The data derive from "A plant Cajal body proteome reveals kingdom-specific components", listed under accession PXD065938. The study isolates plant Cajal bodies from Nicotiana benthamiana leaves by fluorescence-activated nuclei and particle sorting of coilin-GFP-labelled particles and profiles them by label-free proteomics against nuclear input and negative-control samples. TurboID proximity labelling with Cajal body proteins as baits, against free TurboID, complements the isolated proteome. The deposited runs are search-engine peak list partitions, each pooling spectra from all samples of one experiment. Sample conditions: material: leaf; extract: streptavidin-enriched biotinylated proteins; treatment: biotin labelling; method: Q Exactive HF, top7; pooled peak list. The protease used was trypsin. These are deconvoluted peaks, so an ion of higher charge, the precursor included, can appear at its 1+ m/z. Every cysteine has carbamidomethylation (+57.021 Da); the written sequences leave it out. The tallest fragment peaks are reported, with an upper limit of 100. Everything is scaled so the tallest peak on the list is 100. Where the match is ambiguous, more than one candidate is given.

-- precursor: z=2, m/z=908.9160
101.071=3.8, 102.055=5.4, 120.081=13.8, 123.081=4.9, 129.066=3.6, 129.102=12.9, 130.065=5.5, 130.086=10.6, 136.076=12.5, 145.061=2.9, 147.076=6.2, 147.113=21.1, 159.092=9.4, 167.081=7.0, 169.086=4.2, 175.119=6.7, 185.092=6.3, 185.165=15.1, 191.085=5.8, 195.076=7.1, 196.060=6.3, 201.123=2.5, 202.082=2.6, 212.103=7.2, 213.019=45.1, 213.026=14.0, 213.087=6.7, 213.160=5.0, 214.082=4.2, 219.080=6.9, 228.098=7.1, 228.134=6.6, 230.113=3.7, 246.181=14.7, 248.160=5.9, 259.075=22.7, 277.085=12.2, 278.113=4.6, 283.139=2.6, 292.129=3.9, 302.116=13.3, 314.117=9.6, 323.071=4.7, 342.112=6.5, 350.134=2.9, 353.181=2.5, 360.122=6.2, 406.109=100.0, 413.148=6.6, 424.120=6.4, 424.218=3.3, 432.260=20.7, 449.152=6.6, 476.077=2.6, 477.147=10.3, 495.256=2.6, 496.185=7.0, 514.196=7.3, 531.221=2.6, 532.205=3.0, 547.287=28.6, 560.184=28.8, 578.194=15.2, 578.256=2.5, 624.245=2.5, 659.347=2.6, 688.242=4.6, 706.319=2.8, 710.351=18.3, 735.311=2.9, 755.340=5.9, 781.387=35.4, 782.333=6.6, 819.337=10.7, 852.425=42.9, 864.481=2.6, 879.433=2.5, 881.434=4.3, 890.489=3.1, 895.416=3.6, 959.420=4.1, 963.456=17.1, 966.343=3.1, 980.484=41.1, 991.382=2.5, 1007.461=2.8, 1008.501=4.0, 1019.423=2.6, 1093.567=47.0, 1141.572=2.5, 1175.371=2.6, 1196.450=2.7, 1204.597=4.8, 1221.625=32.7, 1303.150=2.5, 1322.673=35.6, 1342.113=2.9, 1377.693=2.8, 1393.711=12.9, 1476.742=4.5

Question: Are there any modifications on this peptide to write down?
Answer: Reportable modification: yes; oxidation on M2 and oxidation on M3.

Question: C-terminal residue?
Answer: Lysine, symbol K.

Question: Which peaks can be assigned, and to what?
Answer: 101.071 immonium Q, 102.055 a1, 129.102 y1-H2O, 130.086 y1-NH3, 136.076 immonium Y, 147.113 y1, 159.092 immonium W, 191.085 int(M[+15.9949]A-CO), 212.103 int(TQ-H2O), 213.087 b2-CH4SO, 219.080 int(M[+15.9949]A), 230.113 int(TQ), 246.181 y2, 259.075 b2-H2O, 277.085 b2, 350.134 int(AYD), 360.122 b3-CH4SO, 406.109 b3-H2O, 424.120 b3, 432.260 y3, 477.147 b4-H2O, 532.205 b5-CH4SO, 547.287 y4, 578.194 b5-H2O, 710.351 y5, 781.387 y6, 819.337 b7-H2O, 852.425 y7, 963.456 y8-NH3, 980.484 y8, 1019.423 b9-NH3, 1093.567 y9, 1204.597 y10-NH3, 1221.625 y10, 1322.673 y11, 1393.711 y12, 1476.742 y13-CH4SO

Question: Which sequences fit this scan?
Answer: EM[+15.9949]M[+15.9949]ATQLQAAYDWVK [0.99]

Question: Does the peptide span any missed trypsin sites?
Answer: Zero.

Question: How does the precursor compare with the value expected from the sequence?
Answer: Calculated m/z: 908.9159; error: +0.2 ppm.

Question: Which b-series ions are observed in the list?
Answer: b2 and b3.